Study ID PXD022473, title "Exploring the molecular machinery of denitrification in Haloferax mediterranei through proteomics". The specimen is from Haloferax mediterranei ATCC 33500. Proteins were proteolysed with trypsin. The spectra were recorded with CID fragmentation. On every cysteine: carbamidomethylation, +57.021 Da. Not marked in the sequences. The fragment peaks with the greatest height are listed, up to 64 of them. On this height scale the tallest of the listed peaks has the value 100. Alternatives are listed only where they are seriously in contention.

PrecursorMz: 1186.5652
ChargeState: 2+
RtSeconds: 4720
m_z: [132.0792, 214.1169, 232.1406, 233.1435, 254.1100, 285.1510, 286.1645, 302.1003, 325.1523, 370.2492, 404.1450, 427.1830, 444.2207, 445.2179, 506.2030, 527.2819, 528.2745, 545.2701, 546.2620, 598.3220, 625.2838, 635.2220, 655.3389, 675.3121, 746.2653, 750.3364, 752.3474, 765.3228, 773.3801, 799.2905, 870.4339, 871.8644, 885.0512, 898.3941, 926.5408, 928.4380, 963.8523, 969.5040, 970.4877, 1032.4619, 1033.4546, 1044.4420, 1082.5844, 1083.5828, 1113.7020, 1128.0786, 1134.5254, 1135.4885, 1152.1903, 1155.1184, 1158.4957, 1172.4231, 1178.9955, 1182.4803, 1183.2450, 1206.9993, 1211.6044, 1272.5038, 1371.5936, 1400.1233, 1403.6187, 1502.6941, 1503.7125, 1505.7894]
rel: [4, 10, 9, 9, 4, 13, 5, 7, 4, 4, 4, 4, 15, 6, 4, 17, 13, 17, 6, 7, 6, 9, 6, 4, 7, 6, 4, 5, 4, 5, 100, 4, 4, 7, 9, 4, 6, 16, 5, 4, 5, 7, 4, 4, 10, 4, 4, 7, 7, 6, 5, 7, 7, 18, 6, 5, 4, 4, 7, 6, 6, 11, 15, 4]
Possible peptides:
* AAAAIEAGDFDEEIVPVETPDGR	0.99
Share of listed intensity explained: 47%; Bond coverage: 14 of 22; Protein match: Acetyl-CoA acetyltransferase (yqeF, I3RAB8); Neutral mass: 2371.116 Da
Labelled peaks: 214.1169 is b3; 232.1406 is y2; 285.1510 is b4; 444.2207 is y4; 527.2819 is b6; 545.2701 is y5; 598.3220 is b7; 655.3389 is b8; 752.3474 is b9-H2O; 773.3801 is y7; 870.4339 is y8; 969.5040 is y9; 1032.4619 is b11; 1082.5844 is y10; 1083.5828 is y10 isotope; 1211.6044 is y11; 1403.6187 is b14; 1502.6941 is b15